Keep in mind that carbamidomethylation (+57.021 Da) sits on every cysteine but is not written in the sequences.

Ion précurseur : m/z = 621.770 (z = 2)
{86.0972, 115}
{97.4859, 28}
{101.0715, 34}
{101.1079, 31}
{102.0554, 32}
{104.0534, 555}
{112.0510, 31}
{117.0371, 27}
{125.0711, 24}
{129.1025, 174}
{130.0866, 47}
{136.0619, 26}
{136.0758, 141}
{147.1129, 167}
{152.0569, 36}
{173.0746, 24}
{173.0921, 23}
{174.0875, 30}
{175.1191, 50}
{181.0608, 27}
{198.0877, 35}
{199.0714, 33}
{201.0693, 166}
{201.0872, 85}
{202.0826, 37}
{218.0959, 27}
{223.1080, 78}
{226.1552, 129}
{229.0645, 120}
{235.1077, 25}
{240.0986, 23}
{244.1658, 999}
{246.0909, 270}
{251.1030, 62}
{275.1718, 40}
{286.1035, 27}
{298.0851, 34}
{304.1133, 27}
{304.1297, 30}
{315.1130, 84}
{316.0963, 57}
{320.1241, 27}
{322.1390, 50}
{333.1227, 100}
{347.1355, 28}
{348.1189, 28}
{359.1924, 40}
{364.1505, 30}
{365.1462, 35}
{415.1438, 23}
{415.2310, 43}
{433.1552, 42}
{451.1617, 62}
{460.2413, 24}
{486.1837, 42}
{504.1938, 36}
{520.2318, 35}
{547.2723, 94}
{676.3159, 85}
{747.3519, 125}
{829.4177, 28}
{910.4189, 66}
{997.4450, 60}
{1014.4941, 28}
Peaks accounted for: 101.1079 immonium K | 102.0554 immonium E | 104.0534 immonium M | 129.1025 y1-H2O | 130.0866 y1-NH3 | 136.0758 immonium Y | 147.1129 y1 | 173.0921 int. AE-CO | 174.0875 int. NS-CO | 201.0872 int. AE | 202.0826 int. NS | 218.0959 a2 | 223.1080 int. SY-CO | 226.1552 y2-H2O | 229.0645 b2-NH3 | 235.1077 int. YA | 244.1658 y2 | 246.0909 b2 | 251.1030 int. SY | 286.1035 int. STD-H2O | 304.1133 int. STD | 304.1297 int. SYA-H2O | 315.1130 b3-H2O | 316.0963 b3-NH3 | 322.1390 int. SYA | 333.1227 b3 | 347.1355 int. NSY-H2O | 359.1924 y3 | 364.1505 int. YAE | 365.1462 int. NSY | 433.1552 int. ESTD | 460.2413 y4 | 547.2723 y5 | 676.3159 y6 | 747.3519 y7 | 910.4189 y8 | 997.4450 y9
First choice: MNSYAESTDPK
How sure: 99%
Alternative assignments: n/a
Formula: C51H79N13O21S
Calculated mass: 1241.5234 Da
Bonds covered: 9 of 10
Residues the ladder does not order: M1-N2

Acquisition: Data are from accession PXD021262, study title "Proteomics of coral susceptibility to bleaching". Sample conditions: organism: Montipora capitata; material: coral tissue and skeletal matrix. enzyme=trypsin. The instrument in this experiment was Q Exactive; ions were fragmented by HCD.